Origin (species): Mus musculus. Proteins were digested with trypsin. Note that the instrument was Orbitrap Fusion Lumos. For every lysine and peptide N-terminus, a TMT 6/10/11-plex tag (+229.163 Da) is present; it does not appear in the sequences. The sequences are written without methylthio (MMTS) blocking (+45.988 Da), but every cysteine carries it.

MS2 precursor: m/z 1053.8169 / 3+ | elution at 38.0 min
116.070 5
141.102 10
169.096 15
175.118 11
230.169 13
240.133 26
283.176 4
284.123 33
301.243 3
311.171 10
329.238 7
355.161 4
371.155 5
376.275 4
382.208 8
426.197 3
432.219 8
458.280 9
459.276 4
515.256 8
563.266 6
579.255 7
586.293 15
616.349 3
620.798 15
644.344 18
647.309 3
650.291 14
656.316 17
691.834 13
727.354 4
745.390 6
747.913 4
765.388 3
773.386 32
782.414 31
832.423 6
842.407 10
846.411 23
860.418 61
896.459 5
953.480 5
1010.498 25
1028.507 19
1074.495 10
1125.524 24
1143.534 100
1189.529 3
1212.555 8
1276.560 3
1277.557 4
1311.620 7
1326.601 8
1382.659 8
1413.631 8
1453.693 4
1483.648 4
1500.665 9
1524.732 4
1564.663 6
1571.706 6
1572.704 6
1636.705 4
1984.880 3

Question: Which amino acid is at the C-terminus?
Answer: R, arginine.

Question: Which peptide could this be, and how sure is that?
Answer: VEGEESPADPAAAAASSNSDGGNPVAM[Oxidation]QER, very high

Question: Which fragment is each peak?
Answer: b9 at 1143.534, b6 at 860.418, int. PAD at 284.123, b5 at 773.386, y7-CH4SO at 782.414, int. PAA at 240.133, b8-H2O at 1010.498, b9-H2O at 1125.524, y7 at 846.411, b8 at 1028.507, b4 at 644.344, int. PA at 169.096, y5-CH4SO at 586.293, y5 at 650.291, cleaved tag at 230.169, y1 at 175.118, int. PA-CO at 141.102, y10 at 1074.495, int. NPV at 311.171, b6-H2O at 842.407, y15-CH4SO at 1500.665, b2 at 458.280, y12-CH4SO at 1212.555, y3 at 432.219, y13-CH4SO at 1326.601, y4-CH4SO at 515.256, int. NPVA at 382.208, y14-CH4SO at 1413.631, b12 at 1382.659, b1 at 329.238, y4 at 579.255, b11 at 1311.620, y16-CH4SO 13C at 1572.704, a6 at 832.423, a5 at 745.390, y15 at 1564.663, y16-CH4SO at 1571.706, y8-CH4SO at 896.459, int. SPAD at 371.155, y9-CH4SO at 953.480, y12 13C at 1277.557, b13 at 1453.693, b14 at 1524.732, int. ADPA at 355.161, a4 at 616.349, y11 at 1189.529, y12 at 1276.560, a1 at 301.243